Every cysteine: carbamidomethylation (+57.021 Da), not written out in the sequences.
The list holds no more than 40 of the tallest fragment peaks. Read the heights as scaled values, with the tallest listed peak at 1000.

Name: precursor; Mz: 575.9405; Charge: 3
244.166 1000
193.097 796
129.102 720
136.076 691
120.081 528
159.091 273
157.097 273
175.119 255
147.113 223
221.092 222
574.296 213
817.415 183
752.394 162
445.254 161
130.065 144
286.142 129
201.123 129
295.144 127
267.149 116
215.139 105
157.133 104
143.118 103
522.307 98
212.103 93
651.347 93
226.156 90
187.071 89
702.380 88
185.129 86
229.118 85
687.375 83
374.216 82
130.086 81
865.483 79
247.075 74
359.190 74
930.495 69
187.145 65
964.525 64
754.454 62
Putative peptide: FFVADSADDALEAAQR (fairly confident, 90%)
Mods: none; Elemental formula: C75H112N20O27; Monoisotopic mass: 1724.8006 Da; Mass error: -0.5 ppm; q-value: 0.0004; Neutral mass: 1724.800 Da; Residues the ladder does not order: V3-A10, A14-Q15
Fragment matches: 120.081 F immonium; 175.119 y1; 267.149 a2; 295.144 b2; 374.216 y3; 445.254 y4; 574.296 y5; 687.375 y6

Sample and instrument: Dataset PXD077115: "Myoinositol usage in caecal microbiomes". Species sampled: Gallus gallus. The sample: material: enrichment culture cell pellet from caecal digesta; treatment: 13C-labelled myo-inositol, 1 mM; dose: 1 mM; time: 8 hour incubation; medium: anaerobic minimal medium, 39 °C. Enzyme: trypsin. Fragmentation by HCD; spectra measured on Q Exactive HF.